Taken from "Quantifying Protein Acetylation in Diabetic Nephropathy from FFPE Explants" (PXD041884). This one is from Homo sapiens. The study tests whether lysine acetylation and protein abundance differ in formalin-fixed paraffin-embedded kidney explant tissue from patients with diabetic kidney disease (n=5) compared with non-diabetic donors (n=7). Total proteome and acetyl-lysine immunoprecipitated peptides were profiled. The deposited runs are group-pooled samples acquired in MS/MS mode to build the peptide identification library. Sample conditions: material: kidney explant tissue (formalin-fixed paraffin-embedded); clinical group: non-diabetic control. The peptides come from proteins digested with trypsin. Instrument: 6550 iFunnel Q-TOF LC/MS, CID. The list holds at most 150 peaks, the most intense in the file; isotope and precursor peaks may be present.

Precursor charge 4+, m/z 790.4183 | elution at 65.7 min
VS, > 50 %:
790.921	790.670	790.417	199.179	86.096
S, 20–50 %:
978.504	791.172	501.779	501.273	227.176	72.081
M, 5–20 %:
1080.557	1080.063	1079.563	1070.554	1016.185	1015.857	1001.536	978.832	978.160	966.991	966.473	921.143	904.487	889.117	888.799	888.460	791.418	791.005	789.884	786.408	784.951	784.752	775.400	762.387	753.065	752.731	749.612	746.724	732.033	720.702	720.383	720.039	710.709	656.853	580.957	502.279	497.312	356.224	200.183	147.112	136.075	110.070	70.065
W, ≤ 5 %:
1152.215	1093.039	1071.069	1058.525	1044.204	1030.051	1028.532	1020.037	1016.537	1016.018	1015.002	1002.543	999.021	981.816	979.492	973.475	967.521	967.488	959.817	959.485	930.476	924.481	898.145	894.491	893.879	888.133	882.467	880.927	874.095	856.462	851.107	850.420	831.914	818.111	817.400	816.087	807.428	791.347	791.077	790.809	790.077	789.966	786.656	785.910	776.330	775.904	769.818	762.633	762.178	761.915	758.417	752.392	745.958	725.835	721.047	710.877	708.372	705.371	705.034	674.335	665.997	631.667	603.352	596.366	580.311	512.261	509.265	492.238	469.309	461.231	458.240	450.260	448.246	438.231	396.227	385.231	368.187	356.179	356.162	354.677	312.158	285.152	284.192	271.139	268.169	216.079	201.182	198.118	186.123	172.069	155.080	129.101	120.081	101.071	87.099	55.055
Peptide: LLGNVLVC(+57.02)VLAHHFGKEFTPPVQAAYQK, carrying a sodium ion in place of a proton (+21.982 Da) at an undetermined site, probability 90%
Species: Homo sapiens; Observed mass: 3157.644 Da
Peaks accounted for: imm P at 70.07, imm V at 72.08, imm L/I at 86.10, imm L/I isotope at 87.10, imm Q at 101.07, imm H at 110.07, imm F at 120.08, y1-H2O at 129.10, imm Y at 136.08, y1 at 147.11, internal-GN at 172.07, internal-GK at 186.12, a2 at 199.18, a2 isotope at 200.18, b2 at 227.18, internal-GNV at 271.14, b3 at 284.19, internal-LGN at 285.15, y3 at 438.23, a5 at 469.31, y4-NH3 at 492.24, b5 at 497.31, y9++ at 501.27, y9++ isotope at 501.78, y9++ 2nd isotope at 502.28, y4 at 509.27, y5 at 580.31, y6 at 708.37, b19+++ at 720.04, b20+++ at 752.39, b20+++ isotope at 752.73, b20+++ 2nd isotope at 753.07, b21+++ at 784.75, p-H2O++++ at 785.91, p++++ at 790.42, p++++ isotope at 790.67, p++++ 2nd isotope at 790.92, p++++ 3rd isotope at 791.17, y7 at 807.43, y21+++ at 817.40, y22+++ at 850.42, y23+++ at 888.13, y8 at 904.49, y24+++ at 921.14, y26+++ at 978.16, y9 at 1001.54, y9 isotope at 1002.54, y27+++ at 1015.86, y27+++ isotope at 1016.19, b18-H2O++ at 1020.04, b19-H2O++ at 1070.55, b19-NH3++ at 1071.07, b19++ at 1079.56, b19++ isotope at 1080.06, b19++ 2nd isotope at 1080.56